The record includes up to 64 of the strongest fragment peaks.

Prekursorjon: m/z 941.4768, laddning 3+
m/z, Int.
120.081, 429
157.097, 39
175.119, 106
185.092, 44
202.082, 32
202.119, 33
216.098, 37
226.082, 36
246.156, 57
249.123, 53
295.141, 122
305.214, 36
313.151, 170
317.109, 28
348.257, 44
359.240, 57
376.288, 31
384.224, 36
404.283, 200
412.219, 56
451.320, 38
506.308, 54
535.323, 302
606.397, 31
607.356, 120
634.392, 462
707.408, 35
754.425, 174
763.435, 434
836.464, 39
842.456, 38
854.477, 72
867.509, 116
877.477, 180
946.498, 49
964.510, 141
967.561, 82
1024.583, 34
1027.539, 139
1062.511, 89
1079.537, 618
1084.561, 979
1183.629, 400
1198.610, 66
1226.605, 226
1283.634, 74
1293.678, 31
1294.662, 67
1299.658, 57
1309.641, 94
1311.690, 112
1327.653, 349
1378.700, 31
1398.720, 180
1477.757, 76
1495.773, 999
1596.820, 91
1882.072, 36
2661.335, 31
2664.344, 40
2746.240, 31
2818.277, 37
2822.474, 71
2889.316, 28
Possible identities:
  (tmtpro)-VMVENSDFTPSQVGC(cam)LFTFLAR	0.99
Formula: C120[13C]7H197N29[15N]2O37S2
Calculated mass: 2821.4104 Da
Precursor mass error: -0.6 ppm
Bonds covered: 21 of 21
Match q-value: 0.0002
Observed mass: 2821.409 Da
Peak identities: 120.081 imm F, 157.097 internal-VG, 175.119 y1, 185.092 internal-PS, 202.082 internal-NS, 216.098 internal-SQ, 246.156 y2, 249.123 internal-FT, 295.141 internal-PSQ-H2O, 305.214 intact tag, 313.151 internal-PSQ, 317.109 internal-NSD, 359.240 y3, 376.288 a1, 404.283 b1, 412.219 internal-PSQV, 506.308 y4, 535.323 b2, 606.397 a3, 607.356 y5, 634.392 b3, 754.425 y6, 763.435 b4, 867.509 y7, 877.477 b5, 946.498 b6-H2O, 964.510 b6, 1027.539 y8, 1062.511 b7-NH3, 1079.537 b7, 1084.561 y9, 1183.629 y10, 1198.610 a8, 1226.605 b8, 1293.678 y11-H2O, 1294.662 y11-NH3, 1299.658 a9, 1309.641 b9-H2O, 1311.690 y11, 1327.653 b9, 1398.720 y12, 1477.757 y13-H2O, 1495.773 y13, 1596.820 y14

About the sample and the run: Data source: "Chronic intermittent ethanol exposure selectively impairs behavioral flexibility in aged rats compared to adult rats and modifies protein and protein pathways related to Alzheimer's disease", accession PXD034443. The sample analysed here came from Rattus norvegicus. The sample: material: hippocampus; time: aged (70 weeks old at start); tmt mix: ethanol gavage and water gavage rats; fraction: 14. The peptides result from digestion with trypsin. The mass spectrometer was Q Exactive HF.